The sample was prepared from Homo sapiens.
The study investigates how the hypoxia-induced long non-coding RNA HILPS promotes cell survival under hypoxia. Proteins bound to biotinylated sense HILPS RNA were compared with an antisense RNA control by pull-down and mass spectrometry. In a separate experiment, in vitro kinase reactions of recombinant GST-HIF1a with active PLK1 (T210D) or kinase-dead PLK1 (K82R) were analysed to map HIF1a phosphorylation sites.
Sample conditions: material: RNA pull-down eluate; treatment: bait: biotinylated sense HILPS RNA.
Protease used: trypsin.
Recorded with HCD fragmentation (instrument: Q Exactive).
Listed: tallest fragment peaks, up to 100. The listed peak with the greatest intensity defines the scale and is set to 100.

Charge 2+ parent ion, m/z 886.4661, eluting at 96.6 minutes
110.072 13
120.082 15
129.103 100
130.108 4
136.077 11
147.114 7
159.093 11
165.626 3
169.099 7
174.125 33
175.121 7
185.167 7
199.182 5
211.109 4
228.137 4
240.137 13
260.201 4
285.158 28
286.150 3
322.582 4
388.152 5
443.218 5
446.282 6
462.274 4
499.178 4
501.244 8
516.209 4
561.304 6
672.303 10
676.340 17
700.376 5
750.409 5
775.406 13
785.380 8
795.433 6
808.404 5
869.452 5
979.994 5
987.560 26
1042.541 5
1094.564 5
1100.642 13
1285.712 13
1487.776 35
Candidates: {"(cam)-VQSDGQIVLVDDWIK": 0.80}
Observed mass: 1770.918 Da
Fragment assignments: 129.10 a1, 1487.78 y13, 285.16 b2, 987.56 y8, 676.34 y5, 775.41 y6, 1285.71 y11, 1100.64 y9, 159.09 immonium W, 672.30 b6, 785.38 b7, 147.11 y1, 561.30 y4, 446.28 y3, 808.40 y14^2, 388.15 internal QSDG, 443.22 internal LVDD, 260.20 y2, 130.11 a1 iso1